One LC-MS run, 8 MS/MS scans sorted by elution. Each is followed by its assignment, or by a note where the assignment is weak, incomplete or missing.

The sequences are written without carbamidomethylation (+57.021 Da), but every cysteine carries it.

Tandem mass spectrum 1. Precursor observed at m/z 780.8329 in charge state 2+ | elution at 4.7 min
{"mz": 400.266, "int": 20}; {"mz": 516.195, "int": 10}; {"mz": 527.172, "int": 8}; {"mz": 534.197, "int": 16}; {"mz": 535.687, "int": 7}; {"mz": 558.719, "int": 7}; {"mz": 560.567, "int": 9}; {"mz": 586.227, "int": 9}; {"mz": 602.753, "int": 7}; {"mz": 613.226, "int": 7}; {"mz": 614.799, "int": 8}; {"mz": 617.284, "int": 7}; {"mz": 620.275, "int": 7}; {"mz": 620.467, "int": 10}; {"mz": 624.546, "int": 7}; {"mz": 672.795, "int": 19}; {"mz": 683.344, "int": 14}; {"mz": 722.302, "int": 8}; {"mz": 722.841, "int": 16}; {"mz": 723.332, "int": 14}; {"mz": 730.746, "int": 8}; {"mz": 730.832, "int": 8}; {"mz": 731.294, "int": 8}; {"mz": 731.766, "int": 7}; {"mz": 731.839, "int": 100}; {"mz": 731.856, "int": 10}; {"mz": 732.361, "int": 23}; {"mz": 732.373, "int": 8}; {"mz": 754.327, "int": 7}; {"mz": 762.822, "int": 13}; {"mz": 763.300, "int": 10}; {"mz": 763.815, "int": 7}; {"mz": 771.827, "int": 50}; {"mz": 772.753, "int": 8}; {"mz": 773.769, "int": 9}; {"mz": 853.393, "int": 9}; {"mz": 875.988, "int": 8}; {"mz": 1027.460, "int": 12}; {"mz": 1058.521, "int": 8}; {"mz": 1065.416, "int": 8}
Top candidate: TDSTESSGTQS[+79.9663]PKR
Confidence: 85%
Protein match: Adenomatous polyposis coli protein (APC, P25054); Precursor neutral mass: 1559.651 Da; Stretches of unproven order: T1-D2, S3-E5, G8-S11, P12-R14
Fragment ions: 400.266 [y3], 516.195 [b5-H2O], 534.197 [b5], 620.275 [y11-H2O++], 672.795 [y12++], 731.839 [parent-H3PO4++], 771.827 [parent-H2O++], 853.393 [y7], 1027.460 [y9], 1058.521 [y10-H3PO4]

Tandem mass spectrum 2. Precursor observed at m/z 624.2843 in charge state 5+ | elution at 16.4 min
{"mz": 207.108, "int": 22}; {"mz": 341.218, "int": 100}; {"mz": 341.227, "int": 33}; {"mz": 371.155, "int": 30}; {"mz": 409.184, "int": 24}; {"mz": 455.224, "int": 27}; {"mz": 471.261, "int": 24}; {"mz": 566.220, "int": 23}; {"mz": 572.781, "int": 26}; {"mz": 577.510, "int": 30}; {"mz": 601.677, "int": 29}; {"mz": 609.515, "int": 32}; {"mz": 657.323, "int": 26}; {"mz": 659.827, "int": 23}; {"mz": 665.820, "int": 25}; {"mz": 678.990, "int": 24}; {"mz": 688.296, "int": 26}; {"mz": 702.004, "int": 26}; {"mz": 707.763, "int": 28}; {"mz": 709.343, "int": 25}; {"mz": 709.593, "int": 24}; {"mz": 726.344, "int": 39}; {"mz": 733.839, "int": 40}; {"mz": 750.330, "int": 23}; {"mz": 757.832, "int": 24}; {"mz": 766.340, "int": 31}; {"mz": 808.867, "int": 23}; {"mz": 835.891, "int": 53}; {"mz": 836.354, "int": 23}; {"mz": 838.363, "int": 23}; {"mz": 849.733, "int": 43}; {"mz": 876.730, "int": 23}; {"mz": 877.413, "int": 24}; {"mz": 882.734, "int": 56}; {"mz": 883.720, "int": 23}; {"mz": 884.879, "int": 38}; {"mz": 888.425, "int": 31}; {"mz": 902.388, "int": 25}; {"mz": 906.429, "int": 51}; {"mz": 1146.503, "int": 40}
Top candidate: DAASKPSGEGSFSKPGDGGS[+79.9663]PSKPSDHEPPK
Confidence: 35%
Also possible: DAASKPSGEGSFSKPGDGGSPS[+79.9663]KPSDHEPPK [25%]
The site of the modification is ambiguous.
Precursor neutral mass: 3116.385 Da
Fragment ions (best match): 341.218 [y3], 371.155 [int PSGE], 455.224 [b5-H2O], 566.220 [int PSDHE], 657.323 [b7], 750.330 [y14++], 835.891 [y17-H3PO4++], 836.354 [y16++], 884.879 [y17++], 888.425 [y8-H2O], 906.429 [y8], 1146.503 [b24-NH3++]

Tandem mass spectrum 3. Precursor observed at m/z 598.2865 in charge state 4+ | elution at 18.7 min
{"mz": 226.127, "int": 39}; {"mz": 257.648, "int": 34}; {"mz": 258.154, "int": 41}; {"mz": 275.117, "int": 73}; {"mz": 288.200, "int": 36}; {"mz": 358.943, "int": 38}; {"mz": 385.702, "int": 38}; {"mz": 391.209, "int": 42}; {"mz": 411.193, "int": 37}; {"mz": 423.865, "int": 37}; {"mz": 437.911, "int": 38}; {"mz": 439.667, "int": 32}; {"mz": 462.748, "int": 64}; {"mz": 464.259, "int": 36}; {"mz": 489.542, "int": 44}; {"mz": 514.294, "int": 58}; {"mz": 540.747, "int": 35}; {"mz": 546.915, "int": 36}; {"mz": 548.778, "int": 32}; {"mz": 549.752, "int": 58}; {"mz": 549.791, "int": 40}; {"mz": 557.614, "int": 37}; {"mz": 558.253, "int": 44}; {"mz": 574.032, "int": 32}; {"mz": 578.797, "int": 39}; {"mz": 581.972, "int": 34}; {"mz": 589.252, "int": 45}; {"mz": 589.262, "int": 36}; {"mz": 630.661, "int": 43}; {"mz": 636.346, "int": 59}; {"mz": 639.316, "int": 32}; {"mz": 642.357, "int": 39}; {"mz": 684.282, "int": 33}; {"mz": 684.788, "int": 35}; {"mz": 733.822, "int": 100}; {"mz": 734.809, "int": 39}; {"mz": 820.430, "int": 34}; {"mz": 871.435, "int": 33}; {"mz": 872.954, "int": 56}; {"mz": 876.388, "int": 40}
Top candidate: RRS[+79.9663]S[+79.9663]PSARPPDVPGQQPQAAK
Confidence: 65%
Also possible: RRSS[+79.9663]PS[+79.9663]ARPPDVPGQQPQAAK [20%]
The site of the modification is ambiguous.
Protein match: E3 ubiquitin-protein ligase ZFP91 (ZFP91, Q96JP5); Precursor neutral mass: 2389.117 Da
Fragment ions (best match): 257.648 [y5++], 275.117 [b4-H3PO4++], 385.702 [y7++], 411.193 [int PGQQ], 462.748 [y9++], 489.542 [b12+++], 514.294 [y5], 581.972 [y17+++], 642.357 [y6], 684.282 [b11++], 684.788 [b11++ isotope], 733.822 [b12++]

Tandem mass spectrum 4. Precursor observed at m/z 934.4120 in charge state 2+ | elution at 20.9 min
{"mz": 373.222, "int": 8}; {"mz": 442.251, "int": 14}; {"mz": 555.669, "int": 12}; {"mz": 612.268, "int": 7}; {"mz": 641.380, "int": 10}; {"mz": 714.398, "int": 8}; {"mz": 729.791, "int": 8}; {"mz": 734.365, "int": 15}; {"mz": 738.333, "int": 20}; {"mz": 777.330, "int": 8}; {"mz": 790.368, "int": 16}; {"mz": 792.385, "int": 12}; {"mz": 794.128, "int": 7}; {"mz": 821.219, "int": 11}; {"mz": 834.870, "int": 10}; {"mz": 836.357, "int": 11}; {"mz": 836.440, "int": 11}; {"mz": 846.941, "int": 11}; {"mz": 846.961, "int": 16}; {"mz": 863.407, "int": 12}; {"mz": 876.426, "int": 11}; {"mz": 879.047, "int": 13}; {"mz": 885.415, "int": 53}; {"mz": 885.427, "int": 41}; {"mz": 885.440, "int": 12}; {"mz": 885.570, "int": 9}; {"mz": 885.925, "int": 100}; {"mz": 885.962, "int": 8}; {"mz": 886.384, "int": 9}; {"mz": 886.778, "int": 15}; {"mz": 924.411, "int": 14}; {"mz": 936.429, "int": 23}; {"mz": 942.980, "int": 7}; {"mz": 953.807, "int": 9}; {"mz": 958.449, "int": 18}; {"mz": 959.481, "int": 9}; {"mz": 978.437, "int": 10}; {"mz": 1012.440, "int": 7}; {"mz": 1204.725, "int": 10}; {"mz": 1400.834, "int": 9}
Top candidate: AGAPLGRS[+79.9663]PAPDSAS[+79.9663]PTR
Confidence: 70%
Also possible: AGAPLGRS[+79.9663]PAPDS[+79.9663]ASPTR [15%]
The site of the modification is ambiguous.
Protein match: T-box transcription factor TBX2 (TBX2, Q13207); Precursor neutral mass: 1866.809 Da
Fragment ions (best match): 373.222 [y3], 442.251 [y4-H3PO4], 729.791 [y13++], 777.330 [y14-H2O++], 790.368 [b8], 834.870 [y15++], 885.415 [parent-H3PO4++], 958.449 [b10]

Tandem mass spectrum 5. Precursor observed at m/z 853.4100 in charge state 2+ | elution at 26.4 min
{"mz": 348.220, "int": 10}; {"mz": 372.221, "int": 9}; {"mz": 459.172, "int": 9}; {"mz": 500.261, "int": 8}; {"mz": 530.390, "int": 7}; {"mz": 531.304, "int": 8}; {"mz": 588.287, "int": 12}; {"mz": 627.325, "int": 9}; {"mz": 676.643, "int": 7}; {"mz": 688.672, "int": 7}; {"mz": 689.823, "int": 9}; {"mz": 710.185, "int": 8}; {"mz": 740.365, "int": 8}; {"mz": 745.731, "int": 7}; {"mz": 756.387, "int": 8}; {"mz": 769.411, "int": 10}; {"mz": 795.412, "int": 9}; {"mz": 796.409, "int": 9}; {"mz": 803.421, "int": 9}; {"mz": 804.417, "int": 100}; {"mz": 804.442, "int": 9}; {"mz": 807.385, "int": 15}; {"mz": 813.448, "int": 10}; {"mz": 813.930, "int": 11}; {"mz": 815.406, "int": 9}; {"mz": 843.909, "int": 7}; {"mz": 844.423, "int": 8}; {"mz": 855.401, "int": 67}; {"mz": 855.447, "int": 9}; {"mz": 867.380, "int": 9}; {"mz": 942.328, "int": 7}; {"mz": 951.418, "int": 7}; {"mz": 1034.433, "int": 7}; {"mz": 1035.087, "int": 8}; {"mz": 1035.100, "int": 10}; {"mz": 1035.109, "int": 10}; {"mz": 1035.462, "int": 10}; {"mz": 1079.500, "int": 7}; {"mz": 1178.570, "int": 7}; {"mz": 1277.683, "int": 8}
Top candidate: NWGAVVRS[+79.9663]PEGTPQK
Confidence: 85%
Protein match: Zinc finger C3HC-type protein 1 (ZC3HC1, Q86WB0); Precursor neutral mass: 1704.805 Da; Stretches of unproven order: N1-V5, R7-S8, P9-T12, P13-K15
Fragment ions: 372.221 [y3], 627.325 [b6], 756.387 [y7], 804.417 [parent-H3PO4++], 1079.500 [y9], 1178.570 [y10]

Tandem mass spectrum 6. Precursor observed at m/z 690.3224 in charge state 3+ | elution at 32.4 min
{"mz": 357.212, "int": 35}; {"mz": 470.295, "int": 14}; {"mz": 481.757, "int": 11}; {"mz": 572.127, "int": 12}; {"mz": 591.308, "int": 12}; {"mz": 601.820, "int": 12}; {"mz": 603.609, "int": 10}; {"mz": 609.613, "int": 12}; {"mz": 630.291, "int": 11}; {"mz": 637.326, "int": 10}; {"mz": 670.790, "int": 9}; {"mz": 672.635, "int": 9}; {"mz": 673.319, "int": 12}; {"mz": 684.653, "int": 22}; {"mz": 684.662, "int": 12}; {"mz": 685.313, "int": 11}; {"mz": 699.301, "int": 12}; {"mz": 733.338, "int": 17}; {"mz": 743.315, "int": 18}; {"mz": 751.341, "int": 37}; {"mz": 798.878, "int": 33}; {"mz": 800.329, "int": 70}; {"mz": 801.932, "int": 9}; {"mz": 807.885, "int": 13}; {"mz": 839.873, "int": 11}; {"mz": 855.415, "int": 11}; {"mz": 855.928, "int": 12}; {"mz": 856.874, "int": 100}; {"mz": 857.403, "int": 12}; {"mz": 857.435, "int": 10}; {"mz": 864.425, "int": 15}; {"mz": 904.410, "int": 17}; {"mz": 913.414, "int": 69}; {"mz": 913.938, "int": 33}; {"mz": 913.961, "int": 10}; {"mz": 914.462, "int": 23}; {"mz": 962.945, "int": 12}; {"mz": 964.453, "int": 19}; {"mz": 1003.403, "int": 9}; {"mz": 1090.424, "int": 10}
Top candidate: GSVILDSGHLSTAS[+79.9663]SSDDLK
Confidence: 30%
Also possible: GSVILDSGHLSTASS[+79.9663]SDDLK [30%]; GSVILDSGHLSTASSS[+79.9663]DDLK [20%]; GSVILDSGHLST[+79.9663]ASSSDDLK [5%]
The site of the modification is ambiguous.
Protein match: Unconventional myosin-XVIIIa (MYO18A, Q92614); Precursor neutral mass: 2067.945 Da
Fragment ions (best match): 357.212 [b4], 470.295 [b5], 670.790 [y12++], 684.653 [parent-NH3+++], 699.301 [y13++], 733.338 [y7-H3PO4], 751.341 [y15-H3PO4++], 798.878 [b17-H3PO4++], 800.329 [y15++], 807.885 [y16-H3PO4++], 856.874 [y16++], 864.425 [y17-H3PO4++], 904.410 [y17-H2O++], 913.414 [y17++], 913.961 [y18-H3PO4++], 962.945 [y18++], 1003.403 [y9], 1090.424 [y10]

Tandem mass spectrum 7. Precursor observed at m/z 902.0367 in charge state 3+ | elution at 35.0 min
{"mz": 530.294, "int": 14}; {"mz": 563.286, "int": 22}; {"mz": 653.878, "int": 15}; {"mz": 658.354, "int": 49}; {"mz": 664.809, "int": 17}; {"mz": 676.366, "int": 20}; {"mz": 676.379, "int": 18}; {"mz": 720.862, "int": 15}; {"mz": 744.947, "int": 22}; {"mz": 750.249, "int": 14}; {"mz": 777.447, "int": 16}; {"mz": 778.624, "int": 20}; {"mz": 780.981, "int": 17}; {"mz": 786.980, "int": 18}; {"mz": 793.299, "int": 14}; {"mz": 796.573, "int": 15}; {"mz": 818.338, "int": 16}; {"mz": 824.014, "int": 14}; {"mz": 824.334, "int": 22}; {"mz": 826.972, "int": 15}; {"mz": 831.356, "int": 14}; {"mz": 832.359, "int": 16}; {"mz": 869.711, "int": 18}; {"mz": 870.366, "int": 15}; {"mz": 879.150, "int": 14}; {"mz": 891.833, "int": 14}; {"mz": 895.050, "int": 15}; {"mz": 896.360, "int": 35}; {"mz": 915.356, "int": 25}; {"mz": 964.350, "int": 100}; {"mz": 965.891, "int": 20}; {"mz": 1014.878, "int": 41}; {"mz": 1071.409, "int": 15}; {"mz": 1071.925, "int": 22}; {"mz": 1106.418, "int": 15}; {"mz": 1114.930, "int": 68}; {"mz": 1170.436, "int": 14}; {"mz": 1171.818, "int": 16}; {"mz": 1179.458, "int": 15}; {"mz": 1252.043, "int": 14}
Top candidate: AYLQSITPQGYS[+79.9663]DSEERES[+79.9663]MPR
Confidence: 20%
Also possible: AYLQSITPQGYSDS[+79.9663]EERES[+79.9663]MPR [15%]; AYLQSITPQGYS[+79.9663]DS[+79.9663]EERESMPR [10%]; AYLQSITPQGY[+79.9663]SDSEERES[+79.9663]MPR [5%]
The site of the modification is ambiguous.
Precursor neutral mass: 2703.088 Da
Fragment ions (best match): 563.286 [b5], 658.354 [b6-H2O], 676.366 [b6], 896.360 [parent-NH3+++], 915.356 [y15-H3PO4++], 964.350 [y15++], 965.891 [y16-H3PO4++], 1014.878 [y16++], 1071.409 [y17++], 1106.418 [y18-NH3++], 1114.930 [y18++], 1170.436 [y19-NH3++]

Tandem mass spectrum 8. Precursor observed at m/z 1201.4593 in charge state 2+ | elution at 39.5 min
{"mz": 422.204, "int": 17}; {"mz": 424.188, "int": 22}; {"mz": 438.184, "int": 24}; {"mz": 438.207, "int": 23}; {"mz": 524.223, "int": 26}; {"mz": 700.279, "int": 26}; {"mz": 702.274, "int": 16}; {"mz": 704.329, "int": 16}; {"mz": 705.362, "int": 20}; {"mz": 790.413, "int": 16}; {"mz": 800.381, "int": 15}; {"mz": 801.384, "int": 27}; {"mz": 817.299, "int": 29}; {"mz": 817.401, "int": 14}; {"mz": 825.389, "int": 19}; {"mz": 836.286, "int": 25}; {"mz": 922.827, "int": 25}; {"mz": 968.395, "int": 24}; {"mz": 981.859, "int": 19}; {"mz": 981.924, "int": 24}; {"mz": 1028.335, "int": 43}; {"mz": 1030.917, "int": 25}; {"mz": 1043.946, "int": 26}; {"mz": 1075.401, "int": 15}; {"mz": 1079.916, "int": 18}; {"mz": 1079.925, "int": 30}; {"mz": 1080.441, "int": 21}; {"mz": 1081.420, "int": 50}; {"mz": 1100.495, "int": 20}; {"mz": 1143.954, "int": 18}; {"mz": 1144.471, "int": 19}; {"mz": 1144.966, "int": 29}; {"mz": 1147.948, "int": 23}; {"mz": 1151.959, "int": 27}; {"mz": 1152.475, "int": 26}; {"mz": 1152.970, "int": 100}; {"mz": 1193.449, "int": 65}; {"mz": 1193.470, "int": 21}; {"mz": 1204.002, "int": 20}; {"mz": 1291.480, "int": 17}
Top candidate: QDPVTYIS[+79.9663]ETDEEDDFMCK
Confidence: 45%
Also possible: QDPVTYISET[+79.9663]DEEDDFMCK [45%]
The site of the modification is ambiguous.
Protein match: Replication factor C subunit 1 (RFC1, P35251); Precursor neutral mass: 2400.904 Da
Fragment ions (best match): 422.204 [b4-H2O], 438.184 [y3], 700.279 [y5], 704.329 [b6], 800.381 [b7-NH3], 817.401 [b7], 922.827 [y14-NH3++], 981.859 [y15++], 1030.917 [y17-H3PO4++], 1079.916 [y17++], 1152.475 [parent-H3PO4++]

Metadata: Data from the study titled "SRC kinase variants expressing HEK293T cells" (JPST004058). The biological material was derived from Homo sapiens. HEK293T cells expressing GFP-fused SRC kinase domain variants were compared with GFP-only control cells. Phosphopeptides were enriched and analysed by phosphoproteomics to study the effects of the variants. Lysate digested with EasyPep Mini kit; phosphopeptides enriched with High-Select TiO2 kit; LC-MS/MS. Recorded for this sample: strain: HEK293T; material: cell lysate; extract: TiO2 phosphopeptide enrichment; genotype: GFP only (control). Enzyme: trypsin.